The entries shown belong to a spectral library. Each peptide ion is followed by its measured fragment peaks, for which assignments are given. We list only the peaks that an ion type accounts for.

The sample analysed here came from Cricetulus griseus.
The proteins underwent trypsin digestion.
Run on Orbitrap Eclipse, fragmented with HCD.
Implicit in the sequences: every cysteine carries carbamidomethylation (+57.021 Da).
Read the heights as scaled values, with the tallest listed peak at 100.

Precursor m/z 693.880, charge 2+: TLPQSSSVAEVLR
175.118(14) (y1)
187.144(17) (a2)
198.123(8) (int. PQ-CO)
215.139(7) (b2)
226.119(32) (int. PQ)
313.149(6) (int. PQS)
577.809(10) (y11-H2O^2)
578.305(20) (y11-NH3^2)
586.816(100) (y11^2)
773.449(7) (y7)
860.482(12) (y8)
947.513(55) (y9)
1075.569(11) (y10)
1172.625(25) (y11)
Certainty: 0.99